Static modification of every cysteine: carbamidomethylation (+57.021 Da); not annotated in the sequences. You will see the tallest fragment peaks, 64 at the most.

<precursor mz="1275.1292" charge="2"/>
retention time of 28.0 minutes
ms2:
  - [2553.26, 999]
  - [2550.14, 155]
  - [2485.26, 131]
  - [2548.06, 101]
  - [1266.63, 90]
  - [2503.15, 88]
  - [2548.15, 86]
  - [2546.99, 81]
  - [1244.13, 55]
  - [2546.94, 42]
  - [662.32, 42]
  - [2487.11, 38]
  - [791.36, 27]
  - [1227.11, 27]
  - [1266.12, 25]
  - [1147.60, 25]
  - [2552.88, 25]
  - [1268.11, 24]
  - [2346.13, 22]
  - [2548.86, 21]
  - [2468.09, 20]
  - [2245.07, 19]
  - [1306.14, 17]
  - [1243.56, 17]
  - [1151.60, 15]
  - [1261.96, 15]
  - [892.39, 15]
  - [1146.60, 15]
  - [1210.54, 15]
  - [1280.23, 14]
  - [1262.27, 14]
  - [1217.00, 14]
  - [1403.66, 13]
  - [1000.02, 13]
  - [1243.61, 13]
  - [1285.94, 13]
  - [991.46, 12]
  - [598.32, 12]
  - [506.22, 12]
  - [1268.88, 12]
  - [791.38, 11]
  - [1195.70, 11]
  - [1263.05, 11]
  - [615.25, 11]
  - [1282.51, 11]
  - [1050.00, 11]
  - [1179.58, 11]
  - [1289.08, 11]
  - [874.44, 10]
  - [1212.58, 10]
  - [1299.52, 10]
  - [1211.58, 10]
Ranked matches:
1. TM[Oxidation]DKAVENIKPESVVENTNETGK	90%
PTMs: oxidation on M2
Formula: C105H177N29O42S
Cleavages seen: 7 of 22
Species: Chryseobacterium nematophagum
Neutral mass: 2548.244 Da
Ions assigned: 1266.63: parent-NH3 2+; 662.32: b6; 791.36: b7; 1266.12: parent-H2O 2+; 2346.13: b21; 2245.07: b20; 892.39: y8; 1146.60: b10; 1403.66: y13; 991.46: y9; 598.32: b6-CH4SO; 1050.00: b19-NH3 2+

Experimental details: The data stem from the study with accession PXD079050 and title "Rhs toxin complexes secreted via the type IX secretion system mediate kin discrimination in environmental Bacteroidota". Taxon: Chryseobacterium nematophagum. The sample: material: culture supernatant (secreted proteins); genotype: wild type; time: overnight culture; extract: TCA precipitation. Cleavage enzyme: trypsin. The mass spectrometer was timsTOF HT.